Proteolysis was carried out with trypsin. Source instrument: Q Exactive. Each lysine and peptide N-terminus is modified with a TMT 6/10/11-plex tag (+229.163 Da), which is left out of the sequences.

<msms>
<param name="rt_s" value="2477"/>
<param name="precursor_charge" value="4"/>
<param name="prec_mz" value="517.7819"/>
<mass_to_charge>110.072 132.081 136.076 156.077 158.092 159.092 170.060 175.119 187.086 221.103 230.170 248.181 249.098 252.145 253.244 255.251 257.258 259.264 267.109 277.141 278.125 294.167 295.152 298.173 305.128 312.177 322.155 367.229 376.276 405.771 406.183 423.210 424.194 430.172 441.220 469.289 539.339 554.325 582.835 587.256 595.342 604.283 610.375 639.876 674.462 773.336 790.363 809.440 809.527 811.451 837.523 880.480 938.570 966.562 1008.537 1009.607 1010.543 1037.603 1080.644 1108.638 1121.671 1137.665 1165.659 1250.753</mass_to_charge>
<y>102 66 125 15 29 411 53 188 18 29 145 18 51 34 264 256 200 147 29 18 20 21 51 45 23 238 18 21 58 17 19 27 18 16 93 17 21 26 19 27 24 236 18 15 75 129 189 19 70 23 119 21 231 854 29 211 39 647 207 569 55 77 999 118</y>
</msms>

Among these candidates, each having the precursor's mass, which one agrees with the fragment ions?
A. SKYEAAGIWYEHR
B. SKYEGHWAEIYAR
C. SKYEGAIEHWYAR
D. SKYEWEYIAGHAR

Answer: A
Matched fragment ions of the b and y series: 12 for A, 4 for B, 4 for C and 4 for D.

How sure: 0.99
Ion assignments: 110.072 imm. H, 136.076 imm. Y, 158.092 y_1-NH3+, 159.092 imm. W, 175.119 y_1+, 230.170 intact tag, 249.098 EH-H2O internal, 267.109 EH internal, 294.167 y_2-H2O+, 295.152 y_2-NH3+, 312.177 y_2+, 423.210 y_3-H2O+, 424.194 y_3-NH3+, 430.172 YEH internal, 441.220 y_3+, 587.256 y_4-NH3+, 604.283 y_4+, 639.876 b_8++, 674.462 b_2+, 773.336 y_5-NH3+, 790.363 y_5+, 809.527 a_3+, 837.523 b_3+, 938.570 a_4+, 966.562 b_4+, 1009.607 a_5+, 1037.603 b_5+, 1080.644 a_6+, 1108.638 b_6+, 1137.665 a_7+, 1165.659 b_7+